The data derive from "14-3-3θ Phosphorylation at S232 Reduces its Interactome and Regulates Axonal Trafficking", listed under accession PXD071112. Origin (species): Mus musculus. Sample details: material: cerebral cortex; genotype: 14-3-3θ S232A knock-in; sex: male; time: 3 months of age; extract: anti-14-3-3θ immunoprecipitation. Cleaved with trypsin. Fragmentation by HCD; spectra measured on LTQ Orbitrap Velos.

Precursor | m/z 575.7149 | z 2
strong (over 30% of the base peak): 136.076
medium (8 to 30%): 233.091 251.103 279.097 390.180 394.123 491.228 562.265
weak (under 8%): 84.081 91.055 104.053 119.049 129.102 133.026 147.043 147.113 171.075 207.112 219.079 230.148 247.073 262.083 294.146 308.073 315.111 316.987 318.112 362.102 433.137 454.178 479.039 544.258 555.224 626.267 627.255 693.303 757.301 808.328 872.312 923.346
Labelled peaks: immonium K-NH3 at 84.081, immonium M at 104.053, y1-H2O at 129.102, immonium Y at 136.076, y1 at 147.113, internal-DM-CO at 219.079, y2-CH4SO at 230.148, internal-DM at 247.073, a2 at 251.103, internal-TC[+57.0215] at 262.083, b2 at 279.097, y2 at 294.146, internal-C[+57.0215]M[+15.9949] at 308.073, internal-DMA at 318.112, internal-DDM at 362.102, y3-CH4SO at 390.180, b3 at 394.123, internal-DDMA at 433.137, y3 at 454.178, y4-CH4SO at 491.228, y4 at 555.224, y5-CH4SO at 562.265, y5 at 626.267, y6-CH4SO at 693.303, y6 at 757.301, y7-CH4SO at 808.328
Proposed sequence: YDDMATC[+57.0215]M[+15.9949]K (confident, 99%)
Calculated mass: 1149.4141 Da
Mass error: +1.0 ppm
Explained intensity: 82%
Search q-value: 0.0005
From protein: 14-3-3 protein theta (Ywhaq, P68254)
Location: 19-27
Protein's organism: Mus musculus
Precursor neutral mass: 1149.415 Da